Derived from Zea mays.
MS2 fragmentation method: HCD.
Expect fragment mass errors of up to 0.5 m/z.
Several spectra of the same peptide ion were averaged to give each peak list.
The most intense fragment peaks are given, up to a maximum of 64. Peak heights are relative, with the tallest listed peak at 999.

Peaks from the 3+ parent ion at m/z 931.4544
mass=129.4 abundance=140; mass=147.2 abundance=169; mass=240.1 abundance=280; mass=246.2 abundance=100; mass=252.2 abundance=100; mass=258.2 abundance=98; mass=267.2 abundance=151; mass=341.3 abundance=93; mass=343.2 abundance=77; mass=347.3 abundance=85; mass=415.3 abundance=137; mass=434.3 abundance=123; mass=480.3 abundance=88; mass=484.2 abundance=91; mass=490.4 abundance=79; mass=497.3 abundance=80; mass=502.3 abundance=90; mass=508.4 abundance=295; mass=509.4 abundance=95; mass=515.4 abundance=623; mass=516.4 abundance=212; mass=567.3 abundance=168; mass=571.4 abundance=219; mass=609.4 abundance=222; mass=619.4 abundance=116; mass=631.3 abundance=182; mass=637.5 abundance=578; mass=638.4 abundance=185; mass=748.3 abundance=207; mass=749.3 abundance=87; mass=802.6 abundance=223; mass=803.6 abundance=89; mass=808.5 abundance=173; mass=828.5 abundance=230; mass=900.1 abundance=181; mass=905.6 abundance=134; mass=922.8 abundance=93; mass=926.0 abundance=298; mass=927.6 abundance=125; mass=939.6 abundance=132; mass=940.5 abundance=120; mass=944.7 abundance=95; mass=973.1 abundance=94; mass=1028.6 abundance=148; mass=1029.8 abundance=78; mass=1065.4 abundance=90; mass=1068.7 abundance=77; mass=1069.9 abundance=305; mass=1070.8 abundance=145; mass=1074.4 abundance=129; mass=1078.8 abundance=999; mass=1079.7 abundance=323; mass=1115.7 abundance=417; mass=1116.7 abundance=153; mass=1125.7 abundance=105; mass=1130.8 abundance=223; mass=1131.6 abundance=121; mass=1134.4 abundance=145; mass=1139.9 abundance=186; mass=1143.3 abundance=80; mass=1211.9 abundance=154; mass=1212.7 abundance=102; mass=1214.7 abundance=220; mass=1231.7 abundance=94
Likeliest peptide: GTVIHEPNGPQDTSQYEHSSIPATVK
Confidence: 99%
Mods: none
Calculated monoisotopic mass: 2791.3413 Da
Intensity explained: 54%
Cleavages seen: 14 of 25
Peak identities: 147.2 [y(1) +K], 246.2 [y(2) +V], 347.3 [y(3) +T], 515.4 [y(5) +PA], 802.6 [y(8) +SSI], 939.6 [y(9) +H], 1068.7 [y(10) +E], 1231.7 [y(11) +Y], 944.7 [y(17)++], 973.1 [y(18)++ +G], 1078.8 [y(20)++ +PN], 1143.3 [y(21)++ +E], 1211.9 [y(22)++ +H], 808.5 [y(22)+++], 258.2 [b(3) +GTV], 508.4 [b(5) +IH], 637.5 [b(6) +E], 905.6 [b(9) +PNG], 927.6 [b(17)++], 1139.9 [b(21)++], 497.3 [y(5)-H2O], 490.4 [b(5)-H2O], 619.4 [b(6)-H2O], 343.2 [a(4)], 480.3 [a(5)], 609.4 [a(6)], 1130.8 [b(21)-H2O++ or b(11)], 1214.7 [y(11)-NH3 or b(23)-H2O++], 509.4 [b(5) iso1], 516.4 [y(5) iso1], 638.4 [b(6) iso1], 803.6 [y(8) iso1]